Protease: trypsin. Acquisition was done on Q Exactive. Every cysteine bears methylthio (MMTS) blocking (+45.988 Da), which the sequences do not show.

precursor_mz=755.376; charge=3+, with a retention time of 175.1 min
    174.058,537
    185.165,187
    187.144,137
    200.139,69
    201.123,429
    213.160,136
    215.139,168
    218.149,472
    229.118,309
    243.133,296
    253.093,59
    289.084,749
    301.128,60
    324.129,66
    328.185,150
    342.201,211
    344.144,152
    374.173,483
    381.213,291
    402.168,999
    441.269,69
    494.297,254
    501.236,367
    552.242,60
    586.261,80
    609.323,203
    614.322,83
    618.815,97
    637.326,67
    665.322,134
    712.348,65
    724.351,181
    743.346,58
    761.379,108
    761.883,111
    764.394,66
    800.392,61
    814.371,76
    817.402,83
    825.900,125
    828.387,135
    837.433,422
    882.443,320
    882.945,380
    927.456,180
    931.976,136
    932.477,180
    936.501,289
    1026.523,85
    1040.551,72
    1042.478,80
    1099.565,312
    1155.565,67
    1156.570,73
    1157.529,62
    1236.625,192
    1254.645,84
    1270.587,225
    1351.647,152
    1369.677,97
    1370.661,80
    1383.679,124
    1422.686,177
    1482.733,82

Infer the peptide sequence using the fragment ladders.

A precursor at m/z 755.376 with charge 3+ means a neutral mass of 2263.106 Da.

y ladder (C-terminus first), start = water + proton (19.018):
y2 218.149: +199.131 = possibly A + K (order not shown)
y3 381.213: +163.064 = Y
y4 494.297: +113.084 = L/I
y5 609.323: +115.026 = D
y6 724.351: +115.028 = D
y7 837.433: +113.082 = L/I
y8 936.501: +99.068 = V
y9 1099.565: +163.064 = Y
y10 1236.625: +137.060 = H
y11 1351.647: +115.022 = D
y12 1422.686: +71.039 = A
Beyond the last y ion, up to the whole peptide (MH+): 841.43 = a gap (residues unknown)

b ladder, read from the N-terminal end, beginning with a proton (1.007):
b1 174.058: +173.051 = M with the terminal +42.01
b2 289.084: +115.026 = D
b3 402.168: +113.084 = L/I
b4 501.236: +99.068 = V
b5 614.322: +113.086 = L/I

b 614.322 plus y 1422.686 differs from the neutral mass plus two protons by 228.11 = possibly D + L/I, or E + V, or M + P (order not shown)

Sequence with mass gaps: (ac)-MDLVL[228.11 Da]ADHYVLDDLY[199.131 Da]. L stands for leucine or isoleucine, which have the same mass.

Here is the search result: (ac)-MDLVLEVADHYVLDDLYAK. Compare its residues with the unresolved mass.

228.11: EV, 228.111 by calculation
199.131: AK, 199.132 by calculation
Whole peptide: calculated 2263.108 Da, measured 2263.106.

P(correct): 99%
Matched peaks: 402.17 b3+, 289.08 b2+, 174.06 b1+, 374.17 a3+, 218.15 y2+, 201.12 y2-NH3+, 837.43 y7+, 882.95 y15++ 13C, 501.24 b4+, 882.44 y15++, 1099.57 y9+, 229.12 internal DL, 243.13 internal LE, 381.21 y3+, 936.50 y8+, 494.30 y4+, 342.20 internal VLE, 609.32 y5+, 1236.63 y10+, 185.17 internal LV-CO, 724.35 y6+, 932.48 y16++ 13C, 1422.69 y12+, 215.14 internal LE-CO, 1351.65 y11+, 344.14 internal LDD, 328.19 internal DLV, 213.16 internal LV, 931.98 y16++, 825.90 y14++, 761.88 b13-H2O++, 761.38 y13++, 618.82 y10++, 614.32 b5+, 441.27 internal DLVL, 200.14 y2-H2O+, 324.13 internal ADH, 301.13 internal HY, 253.09 internal DH